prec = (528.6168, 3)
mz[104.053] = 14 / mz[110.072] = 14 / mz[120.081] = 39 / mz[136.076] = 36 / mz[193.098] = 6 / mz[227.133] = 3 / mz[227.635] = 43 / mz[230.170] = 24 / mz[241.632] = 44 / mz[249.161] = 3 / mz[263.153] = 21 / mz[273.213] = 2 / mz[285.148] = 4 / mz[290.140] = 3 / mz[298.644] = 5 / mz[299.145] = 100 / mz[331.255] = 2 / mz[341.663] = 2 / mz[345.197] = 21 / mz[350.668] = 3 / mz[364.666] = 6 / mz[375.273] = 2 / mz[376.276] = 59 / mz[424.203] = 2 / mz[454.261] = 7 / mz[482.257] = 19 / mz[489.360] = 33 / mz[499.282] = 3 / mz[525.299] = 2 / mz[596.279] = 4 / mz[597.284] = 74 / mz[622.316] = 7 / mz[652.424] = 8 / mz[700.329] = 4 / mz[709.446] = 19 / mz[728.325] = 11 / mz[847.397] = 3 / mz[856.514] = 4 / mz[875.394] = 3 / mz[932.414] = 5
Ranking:
* [+229.1629]-DHDMFGYIK[+229.1629] 99%
Theoretical neutral mass: 1582.8219 Da; Precursor mass error: +4.2 ppm; Backbone bonds with an ion: 8 of 8; Residues whose order the peaks leave open: none
Assigned peaks: 299.145: b3++ | 597.284: b3+ | 376.276: y1+ | 241.632: b2++ | 120.081: immonium F | 136.076: immonium Y | 489.360: y2+ | 230.170: intact tag | 345.197: b1+ | 482.257: b2+ | 709.446: y4+ | 104.053: immonium M | 110.072: immonium H | 728.325: b4+ | 652.424: y3+ | 454.261: a2+ | 364.666: b4++ | 932.414: b6+ | 856.514: y5+ | 700.329: a4+ | 290.140: b3-H2O++ | 875.394: b5+ | 847.397: a5+

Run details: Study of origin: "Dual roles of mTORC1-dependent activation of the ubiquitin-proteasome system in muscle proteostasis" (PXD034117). Biological source: Mus musculus. Experimental condition: material: skeletal muscle. Proteins were proteolysed with trypsin. Acquisition instrument: Q Exactive HF.